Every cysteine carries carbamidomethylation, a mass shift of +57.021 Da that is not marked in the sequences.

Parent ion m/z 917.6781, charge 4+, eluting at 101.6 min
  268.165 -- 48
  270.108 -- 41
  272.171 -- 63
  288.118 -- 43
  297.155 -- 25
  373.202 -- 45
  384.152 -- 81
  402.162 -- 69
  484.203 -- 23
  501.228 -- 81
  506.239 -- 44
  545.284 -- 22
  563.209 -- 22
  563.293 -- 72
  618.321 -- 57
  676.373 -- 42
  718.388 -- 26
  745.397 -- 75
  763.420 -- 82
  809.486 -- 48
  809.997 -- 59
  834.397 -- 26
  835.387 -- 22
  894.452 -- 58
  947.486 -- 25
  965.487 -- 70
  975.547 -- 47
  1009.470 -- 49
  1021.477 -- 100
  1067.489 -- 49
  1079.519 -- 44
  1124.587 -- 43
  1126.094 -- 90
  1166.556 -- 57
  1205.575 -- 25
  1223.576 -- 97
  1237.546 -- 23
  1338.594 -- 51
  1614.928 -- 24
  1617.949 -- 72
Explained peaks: 618.321 (y(5)), 834.397 (y(7)), 1237.546 (y(10)), 1338.594 (y(11)), 1009.470 (y(17) 2+), 563.293 (b(6)), 676.373 (b(7)), 894.452 (b(9)), 965.487 (b(10)), 1079.519 (b(11)), 1166.556 (b(12)), 1223.576 (b(13)), 545.284 (b(6)-H2O), 745.397 (b(8)-H2O), 373.202 (b(8)-H2O 2+), 947.486 (b(10)-H2O), 1205.575 (b(13)-H2O), 268.165 (int(PGL))
First choice: HTGPGLLSMANSGPNTN[+0.9840]GSQFFLTCDKTDWLDGK [toss-up]; or HTGPGLLSMANSGPNTNGSQFFLTCDKTDWLDGK as its M+1 isotope [long shot]; or HTGPGLLSMANSGPN[+0.9840]TNGSQFFLTCDKTDWLDGK [long shot]

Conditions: The material is from Homo sapiens. Recorded for this sample: material: cultured cells; fraction: HILIC fraction 14. Proteolysis: trypsin. The method of fragmentation was HCD.